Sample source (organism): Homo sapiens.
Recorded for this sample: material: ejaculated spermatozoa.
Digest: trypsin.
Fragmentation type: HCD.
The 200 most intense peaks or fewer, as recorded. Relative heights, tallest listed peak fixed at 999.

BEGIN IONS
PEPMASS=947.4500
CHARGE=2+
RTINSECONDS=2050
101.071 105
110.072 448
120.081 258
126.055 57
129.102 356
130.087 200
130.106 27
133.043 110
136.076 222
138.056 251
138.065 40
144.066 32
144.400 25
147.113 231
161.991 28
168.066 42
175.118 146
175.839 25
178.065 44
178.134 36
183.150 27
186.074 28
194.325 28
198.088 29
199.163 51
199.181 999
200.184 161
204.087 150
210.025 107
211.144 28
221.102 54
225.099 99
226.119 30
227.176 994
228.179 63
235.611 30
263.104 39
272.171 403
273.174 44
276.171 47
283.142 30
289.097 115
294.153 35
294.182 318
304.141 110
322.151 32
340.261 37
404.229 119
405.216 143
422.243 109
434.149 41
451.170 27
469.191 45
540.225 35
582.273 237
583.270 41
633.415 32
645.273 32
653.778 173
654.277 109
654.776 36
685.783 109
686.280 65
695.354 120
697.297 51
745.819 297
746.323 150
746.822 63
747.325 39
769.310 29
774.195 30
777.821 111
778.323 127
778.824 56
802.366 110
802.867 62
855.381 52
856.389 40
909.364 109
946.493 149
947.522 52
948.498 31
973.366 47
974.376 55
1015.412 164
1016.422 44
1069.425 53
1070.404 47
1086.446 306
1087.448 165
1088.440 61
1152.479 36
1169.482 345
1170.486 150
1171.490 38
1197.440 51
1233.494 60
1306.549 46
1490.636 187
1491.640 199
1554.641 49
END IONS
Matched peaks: y_1+ 147.113, y_2+ 294.182, y_3+ 422.243, y_4+ 582.273, y_5+ 695.354, y_6+ 855.381, y_7+ 1015.412, y_8+ 1086.446, y_9+ 1233.494, y_10++ 685.783, y_12+ 1554.641, y_12++ 777.821, b_2+ 227.176, b_3+ 340.261, y_1-H2O+ 129.102, y_1-NH3+ 130.087, y_2-H2O+ 276.171, y_3-H2O+ 404.229, y_3-NH3+ 405.216, y_8-NH3+ 1069.425, y_10-CH4SO+ 1306.549, y_10-CH4SO++ 653.778, y_12-CH4SO+ 1490.636, y_12-CH4SO++ 745.819, y_12-NH3++ 769.310, a_2+ 199.181, internal LP-CO 183.150, internal LP 211.144, internal SH 225.099, internal C(cam)Q 289.097, internal PSH-H2O 304.141, internal PSH 322.151, internal PSHM(ox) 469.191, internal PSHM(ox)A 540.225, immonium Q 101.071, immonium H 110.072, immonium F 120.081, immonium C(cam) 133.043, y_1-H2O+ iso1 130.106, a_2+ iso1 200.184, b_2+ iso1 228.179, y_10-CH4SO++ iso1 654.277, y_10-CH4SO++ iso2 654.776, y_10++ iso1 686.280, y_12-CH4SO++ iso1 746.323, y_12-CH4SO++ iso2 746.822, y_12-CH4SO++ iso3 747.325, y_12++ iso1 778.323, y_12++ iso2 778.824, y_6+ iso1 856.389, y_7+ iso1 1016.422, y_8+ iso1 1087.448, y_12-CH4SO+ iso1 1491.640
Candidates:
1. LILPSHM(ox)AC(cam)C(cam)LC(cam)QFK - 99%
Mods: oxidation on M7, carbamidomethylation on C9, carbamidomethylation on C10 and carbamidomethylation on C12
Calculated monoisotopic mass: 1892.8769 Da
Observed mass: 1892.885 Da
Order not shown by the fragments: P4-S5